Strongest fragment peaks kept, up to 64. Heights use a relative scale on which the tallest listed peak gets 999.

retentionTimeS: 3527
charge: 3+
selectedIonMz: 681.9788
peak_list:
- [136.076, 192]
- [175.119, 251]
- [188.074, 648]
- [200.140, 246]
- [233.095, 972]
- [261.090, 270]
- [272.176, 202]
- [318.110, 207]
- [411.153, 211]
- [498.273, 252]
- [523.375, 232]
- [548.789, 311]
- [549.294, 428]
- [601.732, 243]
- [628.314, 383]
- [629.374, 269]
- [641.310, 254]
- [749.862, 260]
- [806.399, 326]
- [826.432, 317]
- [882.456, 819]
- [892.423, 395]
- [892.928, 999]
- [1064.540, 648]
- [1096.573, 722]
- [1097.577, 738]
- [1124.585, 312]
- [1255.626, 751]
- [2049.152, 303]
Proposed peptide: MEGDLNEMEIQLSH(+57.02)ANR
Probability: 0.70
Also possible: something unlisted 0.30
Peak assignments:
y1	175.119
y5	641.310
y7	882.456
y8++	498.273
y9	1124.585
y10	1255.626
y10++	628.314
y12++	749.862
y13++	806.399
y15++	892.423
b2	261.090
b3	318.110
a2	233.095

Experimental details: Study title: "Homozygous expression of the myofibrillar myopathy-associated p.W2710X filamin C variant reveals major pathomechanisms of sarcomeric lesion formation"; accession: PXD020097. The sample was sourced from Mus musculus. The sample: material: soleus muscle fiber sarcoplasm, laser-microdissected; extract: tryptic digest. Digestion enzyme: trypsin. Data acquired on Q Exactive.